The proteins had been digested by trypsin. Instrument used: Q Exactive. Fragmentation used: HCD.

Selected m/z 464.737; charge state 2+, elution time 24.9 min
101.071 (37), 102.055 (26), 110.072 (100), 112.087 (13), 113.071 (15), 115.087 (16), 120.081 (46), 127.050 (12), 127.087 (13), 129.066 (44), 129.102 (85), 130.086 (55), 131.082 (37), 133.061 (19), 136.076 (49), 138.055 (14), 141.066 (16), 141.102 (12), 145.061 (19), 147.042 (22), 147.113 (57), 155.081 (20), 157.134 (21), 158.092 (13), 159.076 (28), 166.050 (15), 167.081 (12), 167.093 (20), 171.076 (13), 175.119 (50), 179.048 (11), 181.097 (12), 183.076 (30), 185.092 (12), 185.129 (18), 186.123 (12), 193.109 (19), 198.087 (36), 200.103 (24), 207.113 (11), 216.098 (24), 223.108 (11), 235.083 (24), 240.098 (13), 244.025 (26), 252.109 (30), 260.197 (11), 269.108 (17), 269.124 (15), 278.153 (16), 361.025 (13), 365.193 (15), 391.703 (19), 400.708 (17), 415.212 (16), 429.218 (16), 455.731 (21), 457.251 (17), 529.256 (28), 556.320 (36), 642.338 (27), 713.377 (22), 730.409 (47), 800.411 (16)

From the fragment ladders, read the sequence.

Taking the precursor at m/z 464.737 with its charge of 2+, we get a neutral mass of 927.459 Da.

For the y series, read from the C-terminus and start from water plus a proton (19.018):
y1 147.113: +128.095 = K
y2 278.153: +131.040 = M
y3 415.212: +137.059 = H
y4 529.256: +114.044 = N
y5 642.338: +113.082 = L/I
y6 713.377: +71.039 = A
y7 800.411: +87.034 = S
Subtracting the last y ion from MH+: 128.06 = a gap that could be Q, or A + G

b-ion ladder, read starting at the N-terminus, from a single proton (1.007):
b? 129.066: +128.059 = a gap that could be Q, or A + G
b? 216.098: +87.032 = S

These steps get as far as (128.059 Da)SALNHMK, leaving the gaps open. Mass does not tell L from I, so L stands for either.

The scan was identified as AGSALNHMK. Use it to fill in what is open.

AG weighs 128.059, for the gap of 128.059.
Calculated mass 927.460 Da; observed 927.459 Da.

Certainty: 0.99
What each peak is: a2 101.07; Imm-H 110.07; b2 129.07; y1-H2O 129.10; y1-NH3 130.09; y1 147.11; b3-H2O 198.09; b3 216.10; b4-H2O 269.12; y2 278.15; internal LNH 365.19; y7-H2O²⁺ 391.70; y7²⁺ 400.71; y3 415.21; y8²⁺ 429.22; precursor-H2O²⁺ 455.73; y4 529.26; y5 642.34; y6 713.38; y7 800.41